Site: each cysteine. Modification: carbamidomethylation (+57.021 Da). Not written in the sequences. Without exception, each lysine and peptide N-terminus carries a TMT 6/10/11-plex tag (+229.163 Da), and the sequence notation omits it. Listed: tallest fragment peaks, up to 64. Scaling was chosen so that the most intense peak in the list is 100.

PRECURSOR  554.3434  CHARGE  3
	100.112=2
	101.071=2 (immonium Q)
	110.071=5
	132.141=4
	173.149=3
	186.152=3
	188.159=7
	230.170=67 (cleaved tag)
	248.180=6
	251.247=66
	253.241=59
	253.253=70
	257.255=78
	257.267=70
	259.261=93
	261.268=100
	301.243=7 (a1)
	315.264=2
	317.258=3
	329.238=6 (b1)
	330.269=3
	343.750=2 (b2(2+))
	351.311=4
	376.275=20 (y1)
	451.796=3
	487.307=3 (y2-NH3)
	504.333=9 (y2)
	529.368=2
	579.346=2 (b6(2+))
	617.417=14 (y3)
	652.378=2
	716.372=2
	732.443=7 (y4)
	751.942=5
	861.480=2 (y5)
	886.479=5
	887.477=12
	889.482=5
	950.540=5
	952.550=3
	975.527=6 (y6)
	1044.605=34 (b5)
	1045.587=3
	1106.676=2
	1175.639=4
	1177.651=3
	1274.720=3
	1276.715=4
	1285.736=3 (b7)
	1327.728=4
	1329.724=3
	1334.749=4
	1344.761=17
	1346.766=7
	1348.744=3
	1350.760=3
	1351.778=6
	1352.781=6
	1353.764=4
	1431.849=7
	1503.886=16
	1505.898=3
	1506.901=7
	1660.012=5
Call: VKNEDLQK, very likely, 90%
Elemental formula: C65[13C]12H132N15[15N]3O21 | Matched intensity: 20% | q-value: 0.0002 | From protein: Uncharacterized protein (MGAL_10B048533, A0A8B6GGM7) | Precursor neutral mass: 1660.008 Da

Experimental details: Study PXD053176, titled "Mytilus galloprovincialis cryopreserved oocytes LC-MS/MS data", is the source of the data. The sample was obtained from Mytilus galloprovincialis. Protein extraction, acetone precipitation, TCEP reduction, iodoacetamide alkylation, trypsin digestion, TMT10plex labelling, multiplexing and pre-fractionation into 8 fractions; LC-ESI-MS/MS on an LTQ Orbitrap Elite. Sample details: material: oocytes; multiplexed conditions: seawater control, DMSO 1.5 M, ethylene glycol 1.5 M, each cryoprotectant with flash freezing or monitored slow freezing; fraction: 5. Proteins were subjected to digestion with trypsin. Tandem mass spectra were obtained on LTQ Orbitrap Elite.